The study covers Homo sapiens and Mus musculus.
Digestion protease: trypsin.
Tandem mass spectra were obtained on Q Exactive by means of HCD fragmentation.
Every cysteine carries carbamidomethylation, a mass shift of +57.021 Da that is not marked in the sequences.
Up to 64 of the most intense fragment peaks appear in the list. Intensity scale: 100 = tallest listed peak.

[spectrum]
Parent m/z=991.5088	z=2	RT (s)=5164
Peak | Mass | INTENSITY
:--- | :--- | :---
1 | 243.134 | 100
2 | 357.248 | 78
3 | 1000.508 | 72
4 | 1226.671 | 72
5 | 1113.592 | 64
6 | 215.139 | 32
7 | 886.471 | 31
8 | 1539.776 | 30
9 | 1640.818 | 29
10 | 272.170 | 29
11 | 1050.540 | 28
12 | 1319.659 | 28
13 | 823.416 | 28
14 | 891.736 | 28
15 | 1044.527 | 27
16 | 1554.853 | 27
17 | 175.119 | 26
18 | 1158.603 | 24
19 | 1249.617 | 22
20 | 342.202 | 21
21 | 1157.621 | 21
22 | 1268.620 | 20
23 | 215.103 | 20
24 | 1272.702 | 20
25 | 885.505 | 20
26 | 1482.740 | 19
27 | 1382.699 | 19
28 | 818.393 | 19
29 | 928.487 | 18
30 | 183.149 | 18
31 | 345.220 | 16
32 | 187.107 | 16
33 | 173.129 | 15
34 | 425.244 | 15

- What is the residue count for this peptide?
  It contains 17 residues.

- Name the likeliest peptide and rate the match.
  ELVTGTLW(diox)NLSSYEPLK
ID confidence: 0.90
Also possible: none in contention

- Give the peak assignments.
  a2 (215.139); b2 (243.134); b3 (342.202); y3 (357.248); b4-H2O (425.244); y7 (823.416); y9 (1050.540); y10 (1268.620); y12 (1482.740); y13 (1539.776); y14 (1640.818)

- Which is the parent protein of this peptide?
  Splicing regulator ARVCF (ARVCF, O00192, Homo sapiens), residues 462 to 478; it is shared, with other genes numbering 1.

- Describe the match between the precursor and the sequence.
  The error is -0.7 ppm relative to the theoretical m/z of 991.5095.